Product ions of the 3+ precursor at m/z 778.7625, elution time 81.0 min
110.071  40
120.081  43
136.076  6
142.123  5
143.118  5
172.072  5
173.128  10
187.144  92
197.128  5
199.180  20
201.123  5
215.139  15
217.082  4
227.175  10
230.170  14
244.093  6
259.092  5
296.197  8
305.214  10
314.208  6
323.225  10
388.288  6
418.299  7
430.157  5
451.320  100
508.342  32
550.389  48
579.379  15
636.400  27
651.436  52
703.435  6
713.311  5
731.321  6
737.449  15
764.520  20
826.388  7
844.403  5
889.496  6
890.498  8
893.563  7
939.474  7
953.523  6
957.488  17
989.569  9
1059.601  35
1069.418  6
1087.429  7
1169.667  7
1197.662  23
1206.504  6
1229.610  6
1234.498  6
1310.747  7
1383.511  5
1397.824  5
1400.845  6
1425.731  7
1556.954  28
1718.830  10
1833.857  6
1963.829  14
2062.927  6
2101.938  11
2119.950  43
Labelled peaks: 451.320 y1 +K[+304.2071], 550.389 y2 +V, 651.436 y3 +T, 764.520 y4 +L, 893.563 y5 +E, 227.175 b2 +LI, 314.208 b3 +S, 957.488 b9, 296.197 b3-18, 939.474 b9-18, 199.180 a2, 430.157 internal DENA, 305.214 whole tag
Leading candidate: LISLTDENALAGNEELTVK[+304.2071] (90%)
Elemental formula: C95[13C]7H173N23[15N]2O36 | Calculated monoisotopic mass: 2333.2651 Da | Precursor mass error: +0.3 ppm | Explained intensity: 31% | Source protein: Endoplasmin (Hsp90b1, Q66HD0) | Organism: Rattus norvegicus | Observed mass: 2333.266 Da

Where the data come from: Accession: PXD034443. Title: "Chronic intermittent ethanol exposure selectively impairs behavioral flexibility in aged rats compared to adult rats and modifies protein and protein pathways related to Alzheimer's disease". Sample organism: Rattus norvegicus. Recorded for this sample: material: hippocampus; time: young adult (8 weeks old at start); tmt mix: ethanol gavage and water gavage rats; fraction: 17. Cleaved with trypsin. The data come from Q Exactive HF.